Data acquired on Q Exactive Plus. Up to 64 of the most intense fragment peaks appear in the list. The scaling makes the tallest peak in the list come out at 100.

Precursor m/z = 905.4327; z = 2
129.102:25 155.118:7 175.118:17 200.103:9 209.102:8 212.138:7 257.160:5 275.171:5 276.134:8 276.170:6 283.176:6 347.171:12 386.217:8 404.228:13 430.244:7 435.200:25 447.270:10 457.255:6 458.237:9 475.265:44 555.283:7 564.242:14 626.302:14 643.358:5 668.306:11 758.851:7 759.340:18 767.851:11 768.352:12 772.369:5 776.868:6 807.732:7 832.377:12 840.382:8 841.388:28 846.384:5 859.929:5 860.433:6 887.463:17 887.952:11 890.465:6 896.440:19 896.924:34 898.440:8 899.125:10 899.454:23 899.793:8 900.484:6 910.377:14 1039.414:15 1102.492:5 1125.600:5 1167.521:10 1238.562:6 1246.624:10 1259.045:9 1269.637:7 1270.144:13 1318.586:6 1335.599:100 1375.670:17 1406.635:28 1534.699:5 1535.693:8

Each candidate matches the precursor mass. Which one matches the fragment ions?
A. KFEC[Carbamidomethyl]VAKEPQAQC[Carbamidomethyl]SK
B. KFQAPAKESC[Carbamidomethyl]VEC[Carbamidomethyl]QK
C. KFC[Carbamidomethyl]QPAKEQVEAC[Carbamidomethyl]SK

B
A count of matched b and y ions gives 5 for A, 23 for B and 8 for C.

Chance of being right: 99%
Ion assignments: y1-H2O (129.102) | int(QA) (200.103) | y2-H2O (257.160) | y2 (275.171) | int(FQ) (276.134) | b2 (276.170) | int(FQA) (347.171) | b3 (404.228) | y3 (435.200) | a4 (447.270) | b4-H2O (457.255) | b4-NH3 (458.237) | b4 (475.265) | b5-NH3 (555.283) | y4 (564.242) | b6 (643.358) | y11^2 (668.306) | y13-H2O^2 (758.851) | b13-H2O^2 (759.340) | y13^2 (767.851) | b13^2 (768.352) | b14^2 (832.377) | y14^2 (841.388) | prec-H2O^2 (896.440) | prec-NH3^2 (896.924) | b8 (900.484) | y7 (910.377) | y8 (1039.414) | y9 (1167.521) | y10 (1238.562) | b11 (1246.624) | y11-NH3 (1318.586) | y11 (1335.599) | b12 (1375.670) | y12 (1406.635) | y13 (1534.699) | b13 (1535.693)